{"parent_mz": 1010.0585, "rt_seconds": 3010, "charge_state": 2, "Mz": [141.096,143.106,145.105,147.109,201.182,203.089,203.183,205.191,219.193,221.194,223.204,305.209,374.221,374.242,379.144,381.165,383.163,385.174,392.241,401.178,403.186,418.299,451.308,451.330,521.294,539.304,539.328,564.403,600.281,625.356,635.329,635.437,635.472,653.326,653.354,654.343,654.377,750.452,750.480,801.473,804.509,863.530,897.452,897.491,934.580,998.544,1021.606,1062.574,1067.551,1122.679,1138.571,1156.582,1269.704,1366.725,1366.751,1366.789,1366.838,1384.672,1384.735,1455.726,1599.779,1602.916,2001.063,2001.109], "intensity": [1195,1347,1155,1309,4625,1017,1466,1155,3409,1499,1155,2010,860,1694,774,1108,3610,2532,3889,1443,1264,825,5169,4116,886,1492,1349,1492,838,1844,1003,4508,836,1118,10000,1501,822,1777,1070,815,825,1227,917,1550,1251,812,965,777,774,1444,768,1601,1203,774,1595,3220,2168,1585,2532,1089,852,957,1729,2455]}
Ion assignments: 653.354 (b3), 451.308 (y1), 635.437 (y3), 392.241 (b1), 1366.789 (y10), 1384.735 (b10), 305.209 (intact tag), 625.356 (a3), 1156.582 (b8), 897.491 (b5), 539.304 (b2), 564.403 (y2), 1122.679 (y8), 934.580 (y6), 863.530 (y5), 1269.704 (b9), 1455.726 (b11), 750.480 (y4), 635.329 (b3-H2O), 1021.606 (y7), 521.294 (b2-H2O), 998.544 (b6), 1067.551 (b7-H2O), 1366.725 (b10-H2O), 1138.571 (b8-H2O)
Likeliest peptide: (itraq8)-SFNPFTSALDALK(itraq8) [99%]
Elemental formula: C79[13C]14H147N21[15N]2O26 | Error: -13.5 ppm | Explained intensity: 47% | Backbone bonds with an ion: 11 of 12 | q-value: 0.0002 | Stretches of unproven order: P4-F5

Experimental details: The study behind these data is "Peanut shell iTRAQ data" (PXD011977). Organism(s): Arachis hypogaea. Recorded for this sample: run type: fraction series; material: shell; extract: high-pH reversed-phase peptide fraction; itraq channels: mixed treatment conditions. Peptides were generated by digestion with trypsin. The data come from TripleTOF 5600.